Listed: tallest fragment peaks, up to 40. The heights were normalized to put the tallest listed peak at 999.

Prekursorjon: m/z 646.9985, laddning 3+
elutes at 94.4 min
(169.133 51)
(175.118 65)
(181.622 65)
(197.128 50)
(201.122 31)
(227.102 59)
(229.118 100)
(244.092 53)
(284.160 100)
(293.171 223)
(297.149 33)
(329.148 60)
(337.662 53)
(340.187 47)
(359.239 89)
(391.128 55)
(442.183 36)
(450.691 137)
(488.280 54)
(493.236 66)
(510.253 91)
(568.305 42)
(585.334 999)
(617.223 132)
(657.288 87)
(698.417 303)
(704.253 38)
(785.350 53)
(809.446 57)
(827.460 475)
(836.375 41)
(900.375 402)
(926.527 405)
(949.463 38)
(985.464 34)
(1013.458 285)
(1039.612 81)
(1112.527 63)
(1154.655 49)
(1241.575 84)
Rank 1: PVSPEM[Oxidation]QDIVELPEIAR
Confidence: confident, 99%
Competing matches: -
Mods: oxidation on M6
Calculated mass: 1937.9768 Da
Matched intensity: 90%
Bond coverage: 13 of 16
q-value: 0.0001
Precursor neutral mass: 1937.974 Da
Fragment matches:
(169.133 51) "a2"
(175.118 65) "y1"
(181.622 65) "unknown"
(197.128 50) "b2"
(201.122 31) "int. DI-CO"
(227.102 59) "int. PE"
(229.118 100) "int. DI"
(244.092 53) "int. QD"
(284.160 100) "b3"
(293.171 223) "y5 2+"
(297.149 33) "unknown"
(329.148 60) "unknown"
(337.662 53) "unknown"
(340.187 47) "int. ELP"
(359.239 89) "y3"
(391.128 55) "int. M[Oxidation]QD"
(442.183 36) "unknown"
(450.691 137) "unknown"
(488.280 54) "y4"
(493.236 66) "unknown"
(510.253 91) "b5"
(568.305 42) "y5-NH3"
(585.334 999) "y5"
(617.223 132) "int. PEM[Oxidation]QD"
(657.288 87) "b6"
(698.417 303) "y6"
(704.253 38) "unknown"
(785.350 53) "b7"
(809.446 57) "y7-H2O"
(827.460 475) "y7"
(836.375 41) "b8-CH4SO"
(900.375 402) "b8"
(926.527 405) "y8"
(949.463 38) "b9-CH4SO"
(985.464 34) "a9"
(1013.458 285) "b9"
(1039.612 81) "y9"
(1112.527 63) "b10"
(1154.655 49) "unknown"
(1241.575 84) "b11"

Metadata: The sample under study is from Arabidopsis thaliana. The digestion used trypsin. Instrument: Orbitrap Fusion (fragmentation by HCD).